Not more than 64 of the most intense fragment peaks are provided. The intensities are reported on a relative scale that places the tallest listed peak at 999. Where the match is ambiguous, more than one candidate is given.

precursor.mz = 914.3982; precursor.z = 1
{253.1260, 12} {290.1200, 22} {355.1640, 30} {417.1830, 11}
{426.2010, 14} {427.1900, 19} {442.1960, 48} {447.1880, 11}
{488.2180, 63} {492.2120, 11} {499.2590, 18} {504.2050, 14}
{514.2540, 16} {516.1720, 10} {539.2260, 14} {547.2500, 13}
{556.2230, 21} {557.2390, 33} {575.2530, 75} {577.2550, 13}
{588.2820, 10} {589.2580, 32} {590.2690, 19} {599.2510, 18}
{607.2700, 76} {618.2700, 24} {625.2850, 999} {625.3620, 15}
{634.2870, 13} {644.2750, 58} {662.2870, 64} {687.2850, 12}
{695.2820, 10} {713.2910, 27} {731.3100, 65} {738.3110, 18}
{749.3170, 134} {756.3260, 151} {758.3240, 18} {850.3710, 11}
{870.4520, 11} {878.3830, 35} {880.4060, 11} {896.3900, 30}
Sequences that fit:
1. SAMPTSSSF [high]
Bond coverage: 6 of 8
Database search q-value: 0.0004
Protein match: Centrosomal protein of 170 kDa (CEP170, Q5SW79)
Residues: 1273-1281
Organism: Homo sapiens
Residues whose order the peaks leave open: S1-A2, P4-T5
Peak identities: b3 (290.1200); internal-MPTS (417.1830); y4 (427.1900); b5 (488.2180); a6 (547.2500); b6-H2O (557.2390); b6 (575.2530); y6-H2O (607.2700); y6 (625.2850); a7 (634.2870); b7-H2O (644.2750); b7 (662.2870); b8-H2O (731.3100); y7-H2O (738.3110); b8 (749.3170); y7 (756.3260); precursor-H2O (896.3900)

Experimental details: The sample comes from Homo sapiens. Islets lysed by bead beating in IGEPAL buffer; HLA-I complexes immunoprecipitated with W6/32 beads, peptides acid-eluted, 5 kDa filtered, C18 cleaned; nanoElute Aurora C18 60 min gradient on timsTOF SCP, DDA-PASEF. Sample details: material: pancreatic islets; clinical group: non-diabetic donor; treatment: none (untreated); extract: HLA class I-bound peptides (W6/32 immunoprecipitation). Digestion enzyme: none used. Mass spectrometer: timsTOF SCP.